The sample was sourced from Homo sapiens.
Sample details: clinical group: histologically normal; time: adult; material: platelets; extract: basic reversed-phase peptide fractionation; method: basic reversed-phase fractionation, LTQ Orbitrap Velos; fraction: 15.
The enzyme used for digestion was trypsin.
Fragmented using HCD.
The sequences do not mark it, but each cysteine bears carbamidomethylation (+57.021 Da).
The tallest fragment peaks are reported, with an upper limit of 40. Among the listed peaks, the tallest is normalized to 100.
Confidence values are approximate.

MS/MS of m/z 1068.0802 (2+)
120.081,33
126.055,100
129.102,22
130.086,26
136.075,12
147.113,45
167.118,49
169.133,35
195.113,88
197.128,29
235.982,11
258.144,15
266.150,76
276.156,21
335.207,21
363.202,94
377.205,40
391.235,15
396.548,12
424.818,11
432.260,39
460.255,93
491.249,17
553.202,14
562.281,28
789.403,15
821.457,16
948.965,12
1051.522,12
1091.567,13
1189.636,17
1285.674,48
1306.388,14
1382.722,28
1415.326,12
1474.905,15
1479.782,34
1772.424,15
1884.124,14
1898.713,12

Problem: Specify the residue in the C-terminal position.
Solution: K (lysine).

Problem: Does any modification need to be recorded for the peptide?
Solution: Negative.

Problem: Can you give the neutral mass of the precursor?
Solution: Result 2134.146 Da; calc: (m/z − 1.00728) × 2.

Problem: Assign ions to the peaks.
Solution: {"internal-PPPA": 363.202, "internal-PPPPA": 460.255, "internal-PPA": 266.150, "y12": 1285.674, "y1": 147.113, "y3": 377.205, "a2": 169.133, "y14": 1479.782, "immonium F": 120.081, "b2": 197.128, "y5": 562.281, "y13": 1382.722, "y1-NH3": 130.086, "y1-H2O": 129.102, "y2": 276.156, "y4": 491.249, "b4": 391.235, "y2-H2O": 258.144, "y10": 1091.567}

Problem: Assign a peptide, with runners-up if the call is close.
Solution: PVPPPPAPPPPPTFALANTEK
P(correct): 0.99

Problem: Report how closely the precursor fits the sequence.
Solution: Calculated m/z: 1068.0804; error: -0.2 ppm.